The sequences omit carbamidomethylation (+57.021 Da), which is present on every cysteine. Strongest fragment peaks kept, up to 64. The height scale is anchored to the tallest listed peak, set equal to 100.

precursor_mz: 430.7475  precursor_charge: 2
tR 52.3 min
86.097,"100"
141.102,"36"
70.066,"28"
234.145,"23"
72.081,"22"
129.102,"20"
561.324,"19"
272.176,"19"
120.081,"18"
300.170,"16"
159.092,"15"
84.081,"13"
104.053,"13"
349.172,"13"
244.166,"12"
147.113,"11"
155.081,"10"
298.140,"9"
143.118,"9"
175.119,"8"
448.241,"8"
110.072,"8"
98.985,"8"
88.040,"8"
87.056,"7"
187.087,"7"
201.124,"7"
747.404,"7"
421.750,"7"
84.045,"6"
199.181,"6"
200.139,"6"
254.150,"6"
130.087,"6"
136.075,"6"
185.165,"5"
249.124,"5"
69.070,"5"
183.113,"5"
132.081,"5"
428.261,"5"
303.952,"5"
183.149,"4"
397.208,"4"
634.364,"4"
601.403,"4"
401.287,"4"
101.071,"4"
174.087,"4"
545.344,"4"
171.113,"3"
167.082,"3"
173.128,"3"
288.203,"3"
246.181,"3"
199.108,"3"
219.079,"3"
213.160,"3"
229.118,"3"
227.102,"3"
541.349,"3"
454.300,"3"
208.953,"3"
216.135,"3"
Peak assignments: 86.097 imm. L/I | 234.145 y2 | 72.081 imm. V | 129.102 y1-H2O | 561.324 y5 | 272.176 a2 | 300.170 b2 | 159.092 imm. W | 84.081 imm. K-NH3 | 349.172 y3 | 147.113 y1 | 448.241 y4 | 88.040 imm. D | 747.404 y6 | 130.087 y1-NH3 | 185.165 int(LV-CO) | 213.160 int(LV) | 216.135 y2-H2O
Shortlist: {"IWLVDSK": 0.99}
PTMs: none
Elemental formula: C41H65N9O11
Theoretical neutral mass: 859.4804 Da
Precursor mass error: +0.1 ppm
Backbone bonds with an ion: 6 of 6
Precursor neutral mass: 859.480 Da
Stretches of unproven order: none

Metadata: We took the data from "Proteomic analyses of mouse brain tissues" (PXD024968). The biological material was derived from Mus musculus. Proteolysis was carried out with trypsin. Instrument: Q Exactive HF (fragmentation by HCD).